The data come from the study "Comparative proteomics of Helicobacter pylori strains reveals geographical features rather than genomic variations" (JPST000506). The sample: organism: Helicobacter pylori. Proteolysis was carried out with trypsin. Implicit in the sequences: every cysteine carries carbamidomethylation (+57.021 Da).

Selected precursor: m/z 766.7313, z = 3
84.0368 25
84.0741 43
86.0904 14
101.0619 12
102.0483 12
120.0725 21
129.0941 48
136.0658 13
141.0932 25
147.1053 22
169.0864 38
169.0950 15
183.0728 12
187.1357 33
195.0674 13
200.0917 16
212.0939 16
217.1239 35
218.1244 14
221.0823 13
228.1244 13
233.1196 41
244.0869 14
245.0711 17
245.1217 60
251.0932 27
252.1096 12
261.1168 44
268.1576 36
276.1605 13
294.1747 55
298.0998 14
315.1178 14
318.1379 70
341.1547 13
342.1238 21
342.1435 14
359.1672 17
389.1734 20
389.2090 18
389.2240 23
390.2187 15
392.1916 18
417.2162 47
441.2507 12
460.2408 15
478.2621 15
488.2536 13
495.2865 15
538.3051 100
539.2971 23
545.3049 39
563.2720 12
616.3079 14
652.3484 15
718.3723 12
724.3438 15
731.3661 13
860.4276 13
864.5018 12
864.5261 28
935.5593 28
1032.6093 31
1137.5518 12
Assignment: DYKPYGVAQDEPAVLNPFFK (highly likely)
Formula: C109H156N24O31
Precursor error: +15.3 ppm
Explained intensity: 29%
Bond coverage: 9 of 19
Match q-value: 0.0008
Precursor neutral mass: 2297.172 Da
Identified fragments:
294.1747 → y2
441.2507 → y3
538.3051 → y4
652.3484 → y5
864.5018 → y7
935.5593 → y8
1032.6093 → y9
724.3438 → b6
1137.5518 → b10
389.1734 → b3-H2O
251.0932 → a2
359.1672 → int NPF
389.2240 → int YKP
417.2162 → int PYGV
488.2536 → int PYGVA
616.3079 → int PYGVAQ